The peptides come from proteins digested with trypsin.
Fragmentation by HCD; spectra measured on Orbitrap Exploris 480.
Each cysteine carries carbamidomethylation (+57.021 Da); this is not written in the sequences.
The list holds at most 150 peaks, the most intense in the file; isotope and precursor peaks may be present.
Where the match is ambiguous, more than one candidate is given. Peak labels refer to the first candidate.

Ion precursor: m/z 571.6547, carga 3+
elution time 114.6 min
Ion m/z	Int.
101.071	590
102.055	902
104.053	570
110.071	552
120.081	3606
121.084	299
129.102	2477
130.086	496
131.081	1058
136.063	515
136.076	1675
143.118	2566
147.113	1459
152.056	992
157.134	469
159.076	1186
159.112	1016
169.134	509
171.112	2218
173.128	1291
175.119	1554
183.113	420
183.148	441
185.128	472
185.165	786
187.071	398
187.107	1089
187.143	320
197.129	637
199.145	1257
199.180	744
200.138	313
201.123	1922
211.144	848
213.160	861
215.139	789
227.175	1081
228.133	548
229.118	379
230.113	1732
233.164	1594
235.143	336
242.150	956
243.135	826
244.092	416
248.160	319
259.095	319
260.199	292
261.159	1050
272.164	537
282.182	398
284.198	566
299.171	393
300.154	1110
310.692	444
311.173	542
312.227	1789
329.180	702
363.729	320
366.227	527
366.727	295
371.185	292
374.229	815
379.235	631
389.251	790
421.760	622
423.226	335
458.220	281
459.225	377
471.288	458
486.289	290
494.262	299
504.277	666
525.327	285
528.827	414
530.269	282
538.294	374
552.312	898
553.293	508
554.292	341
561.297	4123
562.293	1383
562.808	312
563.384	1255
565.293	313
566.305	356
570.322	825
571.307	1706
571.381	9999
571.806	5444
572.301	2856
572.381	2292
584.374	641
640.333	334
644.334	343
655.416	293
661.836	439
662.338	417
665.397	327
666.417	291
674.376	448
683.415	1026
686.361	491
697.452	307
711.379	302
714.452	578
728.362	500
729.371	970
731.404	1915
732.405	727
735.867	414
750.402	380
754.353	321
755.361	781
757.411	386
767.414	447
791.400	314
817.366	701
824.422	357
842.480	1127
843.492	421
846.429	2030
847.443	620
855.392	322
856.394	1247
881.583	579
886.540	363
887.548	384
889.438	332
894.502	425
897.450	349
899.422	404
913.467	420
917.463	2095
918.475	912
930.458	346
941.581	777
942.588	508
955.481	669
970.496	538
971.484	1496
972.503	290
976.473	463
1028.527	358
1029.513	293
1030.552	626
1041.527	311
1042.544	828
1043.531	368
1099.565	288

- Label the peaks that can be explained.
  175.119 y1 +R, 389.251 y3 +TI, 504.277 y4 +D, 561.297 y5 +G, 674.376 y6 +L, 731.404 y7 +G, 846.429 y8 +D, 917.463 y9 +A, 1030.552 y10 +L, 159.076 b2 +SA, 272.164 b3 +L, 329.180 b4 +G, 683.415 b8, 311.173 b4-H2O, 552.312 b7-H2O, 665.397 b8-H2O, 131.081 a2, 655.416 a8, 228.133 internal-GIG, 242.150 internal-ALG, 244.092 internal-ADG, 284.198 internal-LGI, 299.171 internal-GIGA, 732.405 y7+i

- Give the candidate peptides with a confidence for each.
  SALGIGALLADGLGDTIR
Confidence in the match: confident
Alternatives: n/a
Further peaks fit a co-eluting peptide: VAELYAAFEK/2 at m/z 570.80, with 147.113 y1, 171.112 b2, 300.154 b3, 423.226 y3, 494.262 y4, 565.293 y5, 728.362 y6, 1041.527 y9